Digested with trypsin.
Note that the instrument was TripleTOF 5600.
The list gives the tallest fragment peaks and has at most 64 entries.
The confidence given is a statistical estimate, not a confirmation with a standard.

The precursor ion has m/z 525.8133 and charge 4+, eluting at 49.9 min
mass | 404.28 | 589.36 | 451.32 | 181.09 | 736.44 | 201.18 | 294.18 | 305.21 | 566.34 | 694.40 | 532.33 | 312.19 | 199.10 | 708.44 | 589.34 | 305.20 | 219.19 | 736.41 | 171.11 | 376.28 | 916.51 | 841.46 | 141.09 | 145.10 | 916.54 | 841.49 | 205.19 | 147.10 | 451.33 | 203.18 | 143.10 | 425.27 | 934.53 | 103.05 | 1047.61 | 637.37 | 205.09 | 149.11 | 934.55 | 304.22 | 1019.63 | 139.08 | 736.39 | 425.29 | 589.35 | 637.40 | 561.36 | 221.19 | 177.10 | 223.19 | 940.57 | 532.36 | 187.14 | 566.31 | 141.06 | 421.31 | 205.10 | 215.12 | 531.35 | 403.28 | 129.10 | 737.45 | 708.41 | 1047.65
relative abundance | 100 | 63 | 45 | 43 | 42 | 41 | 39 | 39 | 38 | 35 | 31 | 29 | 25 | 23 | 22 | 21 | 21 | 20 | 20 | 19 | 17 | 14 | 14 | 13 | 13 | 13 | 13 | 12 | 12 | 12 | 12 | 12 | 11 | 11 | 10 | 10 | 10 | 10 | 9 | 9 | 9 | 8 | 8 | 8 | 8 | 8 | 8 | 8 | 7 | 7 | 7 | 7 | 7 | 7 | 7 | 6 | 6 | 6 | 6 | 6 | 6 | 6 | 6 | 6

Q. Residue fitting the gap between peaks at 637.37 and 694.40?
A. It works out to 57.03, which fits glycine (G) (residue mass 57.02).

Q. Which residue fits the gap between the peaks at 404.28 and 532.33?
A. They sit 128.05 apart, and that matches glutamine (Q) (residue mass 128.06).

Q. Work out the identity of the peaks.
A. 451.32 y1 | 566.34 y2 | 637.37 y3 | 694.40 y4 | 841.46 y5 | 404.28 b1 | 532.33 b2 | 589.36 b3 | 736.44 b4 | 934.53 b6 | 1047.61 b7 | 916.51 b6-H2O | 376.28 a1 | 561.36 a3 | 294.18 int. PTI-H2O | 312.19 int. PTI | 425.27 int. PTIL

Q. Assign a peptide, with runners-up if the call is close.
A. (+304.21)-VQGFPTILVFGADK(+304.21)
How sure: high

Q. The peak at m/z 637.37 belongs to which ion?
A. That peak, m/z 637.37, is y3: the last 3 residues (ADK), charge 1+.